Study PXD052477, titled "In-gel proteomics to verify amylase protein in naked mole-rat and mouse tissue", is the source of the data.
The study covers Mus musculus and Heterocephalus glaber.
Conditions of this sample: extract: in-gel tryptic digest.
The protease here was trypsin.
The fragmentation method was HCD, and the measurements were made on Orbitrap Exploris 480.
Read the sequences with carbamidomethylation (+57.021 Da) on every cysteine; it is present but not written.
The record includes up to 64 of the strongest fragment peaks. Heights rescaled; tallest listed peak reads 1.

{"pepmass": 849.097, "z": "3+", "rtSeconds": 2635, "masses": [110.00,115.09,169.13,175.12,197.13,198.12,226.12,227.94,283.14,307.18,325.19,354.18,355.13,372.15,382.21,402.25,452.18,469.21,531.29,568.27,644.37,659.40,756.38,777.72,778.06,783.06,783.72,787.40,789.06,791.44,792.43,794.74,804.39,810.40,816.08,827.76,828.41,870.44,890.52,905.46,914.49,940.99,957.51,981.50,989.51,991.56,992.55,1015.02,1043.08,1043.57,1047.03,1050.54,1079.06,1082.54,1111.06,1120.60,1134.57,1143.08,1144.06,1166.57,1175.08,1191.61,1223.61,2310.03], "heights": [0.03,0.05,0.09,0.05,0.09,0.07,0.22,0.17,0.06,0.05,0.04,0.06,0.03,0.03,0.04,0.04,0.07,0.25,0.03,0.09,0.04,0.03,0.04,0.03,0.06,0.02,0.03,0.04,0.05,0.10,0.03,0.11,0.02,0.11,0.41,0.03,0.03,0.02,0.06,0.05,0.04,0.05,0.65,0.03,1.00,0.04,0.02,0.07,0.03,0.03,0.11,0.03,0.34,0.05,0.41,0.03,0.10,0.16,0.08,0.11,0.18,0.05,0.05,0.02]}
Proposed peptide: VPQGADPAAVRSEM[Oxidation]ETVFLENLR [0.99]
Mods: oxidation on M14
Formula: C109H177N31O37S
Matched intensity: 80%
Identified fragments:
* 175.12 = y1+
* 402.25 = y3+
* 531.29 = y4+
* 644.37 = y5+
* 791.44 = y6+
* 890.52 = y7+
* 991.56 = y8+
* 1120.60 = y9+
* 905.46 = y15++
* 940.99 = y16++
* 989.51 = y17++
* 1047.03 = y18++
* 1082.54 = y19++
* 1111.06 = y20++
* 1175.08 = y21++
* 783.72 = y21+++
* 1223.61 = y22++
* 816.08 = y22+++
* 197.13 = b2+
* 325.19 = b3+
* 382.21 = b4+
* 568.27 = b6+
* 957.51 = y17-CH4SO++
* 1015.02 = y18-CH4SO++
* 1050.54 = y19-CH4SO++
* 1079.06 = y20-CH4SO++
* 1143.08 = y21-CH4SO++
* 1166.57 = y21-NH3++
* 1191.61 = y22-CH4SO++
* 307.18 = b3-H2O+
* 169.13 = a2+
* 827.76 = prec-CH4SO+++
* 198.12 = int. PQ-CO
* 226.12 = int. PQ
* 283.14 = int. PQG
* 354.18 = int. PQGA
* 372.15 = int. QGAD
* 469.21 = int. PQGAD